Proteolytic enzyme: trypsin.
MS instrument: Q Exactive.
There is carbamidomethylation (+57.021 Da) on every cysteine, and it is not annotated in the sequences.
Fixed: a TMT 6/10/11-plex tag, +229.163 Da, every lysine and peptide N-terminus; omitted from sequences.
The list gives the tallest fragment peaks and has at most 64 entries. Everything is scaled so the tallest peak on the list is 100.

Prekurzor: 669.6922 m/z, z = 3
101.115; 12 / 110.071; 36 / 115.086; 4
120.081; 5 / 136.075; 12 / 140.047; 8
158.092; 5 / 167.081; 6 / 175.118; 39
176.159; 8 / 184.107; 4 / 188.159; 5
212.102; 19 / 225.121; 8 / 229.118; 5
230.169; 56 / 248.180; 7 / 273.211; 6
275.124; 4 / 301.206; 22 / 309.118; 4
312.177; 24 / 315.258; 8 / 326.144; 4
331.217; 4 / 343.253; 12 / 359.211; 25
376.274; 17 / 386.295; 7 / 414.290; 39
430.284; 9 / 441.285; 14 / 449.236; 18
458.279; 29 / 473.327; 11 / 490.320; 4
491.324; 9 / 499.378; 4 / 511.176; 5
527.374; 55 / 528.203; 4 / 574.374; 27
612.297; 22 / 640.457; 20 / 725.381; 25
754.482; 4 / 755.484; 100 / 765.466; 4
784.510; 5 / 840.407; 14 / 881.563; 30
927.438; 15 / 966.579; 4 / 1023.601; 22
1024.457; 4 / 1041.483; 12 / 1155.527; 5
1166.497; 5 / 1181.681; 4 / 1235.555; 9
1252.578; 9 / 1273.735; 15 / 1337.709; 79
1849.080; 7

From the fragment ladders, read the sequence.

The 3+ precursor at m/z 669.6922 corresponds to a neutral mass of 2006.055 Da.

The y ladder begins at 19.018 (water plus a proton) and is read from the C-terminus:
y1 175.118: +156.100 = R
y2 312.177: +137.059 = H
y3 449.236: +137.059 = H
y4 612.297: +163.061 = Y
y5 725.381: +113.084 = L/I
y6 840.407: +115.026 = D
y7 927.438: +87.031 = S
y8 1041.483: +114.045 = N
y9 1155.527: +114.044 = N
y10 1252.578: +97.051 = P
Remainder from the last y ion to MH+: 754.48 = a gap of unknown composition

b fragments, read from the N-terminus, starting with one proton (1.007):
b1 301.206: +300.199 = A with the terminal +229.16
b2 414.290: +113.084 = L/I
b3 527.374: +113.084 = L/I
b4 640.457: +113.083 = L/I
b5 755.484: +115.027 = D
b7 966.579: +211.095 = possibly N + P

Assigned peptide AILLDPNNSDIYHHR, theoretical mass 2006.054 Da. These steps cannot tell L from I.

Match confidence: very strong, 99%
Peak identities:
mz,ion
175.118,y_1
312.177,y_2
449.236,y_3
225.121,y_3++
612.297,y_4
725.381,y_5
840.407,y_6
927.438,y_7
1041.483,y_8
1155.527,y_9
1252.578,y_10
301.206,b_1
414.290,b_2
527.374,b_3
640.457,b_4
755.484,b_5
966.579,b_7
158.092,y_1-NH3
1024.457,y_8-NH3
1235.555,y_10-NH3
273.211,a_1
386.295,a_2
499.378,a_3
184.107,internal PN-CO
212.102,internal PN
229.118,internal LD
275.124,internal HH
326.144,internal PNN
528.203,internal PNNSD
110.071,H immonium
136.075,Y immonium
230.169,tag ion